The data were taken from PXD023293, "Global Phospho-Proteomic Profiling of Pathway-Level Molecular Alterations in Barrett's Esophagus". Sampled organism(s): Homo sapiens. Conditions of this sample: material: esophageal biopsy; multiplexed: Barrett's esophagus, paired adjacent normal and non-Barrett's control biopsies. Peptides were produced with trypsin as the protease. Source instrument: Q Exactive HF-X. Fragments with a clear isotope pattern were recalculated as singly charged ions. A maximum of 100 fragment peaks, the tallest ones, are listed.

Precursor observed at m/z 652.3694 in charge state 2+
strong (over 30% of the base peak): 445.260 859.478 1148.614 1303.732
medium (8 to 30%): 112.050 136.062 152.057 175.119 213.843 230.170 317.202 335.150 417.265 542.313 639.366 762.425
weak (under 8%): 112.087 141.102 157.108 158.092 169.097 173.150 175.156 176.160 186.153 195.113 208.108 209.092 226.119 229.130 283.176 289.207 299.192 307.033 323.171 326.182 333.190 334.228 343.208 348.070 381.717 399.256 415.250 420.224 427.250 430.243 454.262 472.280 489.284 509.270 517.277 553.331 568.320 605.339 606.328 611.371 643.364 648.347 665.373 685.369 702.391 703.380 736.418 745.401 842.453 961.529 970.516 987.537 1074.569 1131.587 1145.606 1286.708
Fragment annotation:
112.09  immonium R-17
141.10  int. PA-28
157.11  y1-18
158.09  y1-17
169.10  int. PA
175.12  y1
195.11  int. PP
226.12  int. QP
229.13  y2-17
230.17  intact tag
289.21  a1
317.20  b1
323.17  int. QPP
326.18  y3-17
333.19  y6^2
343.21  y3
381.72  y7^2
417.27  a2
420.22  int. QPPP
427.25  b2-18
430.24  y8^2
445.26  b2
517.28  int. PPPPQ
542.31  b3
568.32  y5
611.37  a4
639.37  b4
643.36  parent-18^2
648.35  y6-17
665.37  y6
736.42  b5
745.40  y7-17
762.43  y7
842.45  y8-17
859.48  y8
961.53  b7
970.52  y9-17
987.54  y9
1303.73  parent
Peptide call: (tmt)-SQPPPPQPAR (prob. 0.99)
PTMs: a TMT 6/10/11-plex tag on the N-terminus
Formula: C55[13C]4H95N16[15N]O16
Error: -0.4 ppm
Cleavages seen: 7 of 9
Protein match: Collagen alpha-3(VI) chain (COL6A3, P12111)
Organism: Homo sapiens
Neutral mass: 1302.724 Da